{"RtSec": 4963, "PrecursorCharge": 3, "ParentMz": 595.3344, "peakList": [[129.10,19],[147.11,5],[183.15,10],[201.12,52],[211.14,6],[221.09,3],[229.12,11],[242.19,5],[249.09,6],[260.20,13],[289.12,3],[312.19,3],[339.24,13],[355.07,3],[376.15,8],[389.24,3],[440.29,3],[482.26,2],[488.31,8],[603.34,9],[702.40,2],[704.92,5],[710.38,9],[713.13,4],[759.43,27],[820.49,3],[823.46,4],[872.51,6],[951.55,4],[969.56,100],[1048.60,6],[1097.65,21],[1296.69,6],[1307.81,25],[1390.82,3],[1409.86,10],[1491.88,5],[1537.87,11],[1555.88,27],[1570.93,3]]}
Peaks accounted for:
y(1): 147.11
y(2): 260.20
y(3): 389.24
y(4): 488.31
y(5): 603.34
y(6): 702.40
y(7): 759.43
y(8): 872.51
y(9): 969.56
y(10): 1097.65
y(13)++: 704.92
y(14): 1555.88
b(2): 229.12
b(3): 376.15
b(12): 1296.69
y(1)-H2O: 129.10
y(2)-H2O: 242.19
y(9)-H2O: 951.55
y(13)-H2O: 1390.82
y(14)-CH4SO: 1491.88
y(14)-H2O: 1537.87
a(2): 201.12
internal PL-CO: 183.15
internal PL: 211.14
internal M[+15.9949]T-CO: 221.09
internal M[+15.9949]T: 249.09
internal TPL: 312.19
internal PLK: 339.24
internal TPLK: 440.29
internal PIGVD: 482.26
Interpretation: DIM[+15.9949]TPLKPIGVDVEIK - 99%
Mods: oxidation on M3 | Calculated monoisotopic mass: 1782.9801 Da | Source protein: Uroporphyrinogen decarboxylase (hemE, P67419) | Protein's organism: Staphylococcus aureus | Order not fixed by the main ion series: D1-I2, T4-L6

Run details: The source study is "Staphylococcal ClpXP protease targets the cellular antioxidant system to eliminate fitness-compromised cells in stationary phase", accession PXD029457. In terms of species, the sample is from Staphylococcus aureus. The protein sample was treated with trypsin for digestion. Instrument used: Orbitrap Fusion Lumos.